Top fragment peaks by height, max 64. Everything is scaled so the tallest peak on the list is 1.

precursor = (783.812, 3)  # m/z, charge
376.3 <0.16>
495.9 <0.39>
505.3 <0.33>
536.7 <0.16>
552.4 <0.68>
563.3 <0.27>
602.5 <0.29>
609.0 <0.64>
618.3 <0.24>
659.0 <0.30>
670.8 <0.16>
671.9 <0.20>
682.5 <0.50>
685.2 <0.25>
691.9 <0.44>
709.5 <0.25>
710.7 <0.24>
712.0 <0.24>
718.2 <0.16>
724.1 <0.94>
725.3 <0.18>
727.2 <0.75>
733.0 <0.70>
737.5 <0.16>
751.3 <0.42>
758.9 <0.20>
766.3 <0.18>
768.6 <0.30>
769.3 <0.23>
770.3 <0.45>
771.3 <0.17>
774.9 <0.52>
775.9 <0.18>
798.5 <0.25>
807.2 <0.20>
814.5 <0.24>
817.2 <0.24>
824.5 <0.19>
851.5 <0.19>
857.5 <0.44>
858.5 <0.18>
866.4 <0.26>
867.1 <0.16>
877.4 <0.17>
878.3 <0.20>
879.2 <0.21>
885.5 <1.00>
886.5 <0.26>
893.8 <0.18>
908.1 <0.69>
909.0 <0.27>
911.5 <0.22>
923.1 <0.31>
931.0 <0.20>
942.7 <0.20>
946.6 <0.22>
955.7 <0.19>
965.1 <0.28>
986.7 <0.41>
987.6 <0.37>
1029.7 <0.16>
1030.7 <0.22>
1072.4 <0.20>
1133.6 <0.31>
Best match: [TMT6plex]-VQWPLHILFTPAVLEK[TMT6plex]
Probability correct: 0.98
Monoisotopic mass: 2348.4026 Da | Intensity explained: 37% | Bonds covered: 9 of 15 | Species: Mus musculus | Precursor neutral mass: 2348.414 Da | Stretches of unproven order: V1-H6, P11-A12
Explained peaks: 376.3: y1; 495.9: b6(2+); 505.3: y2; 552.4: b7(2+); 609.0: b8(2+); 618.3: y3; 682.5: b9(2+); 724.1: b10-H2O(2+); 733.0: b10(2+); 817.2: b12(2+); 866.4: b13(2+); 885.5: y6; 886.5: y6+i; 923.1: b14(2+); 986.7: y7; 1133.6: y8

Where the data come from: Sampled organism(s): Mus musculus. The proteins were cleaved with trypsin. MS instrument: LTQ Orbitrap Velos | fragmentation: CID. Low-resolution MS/MS; allow 0.5 m/z on fragment masses.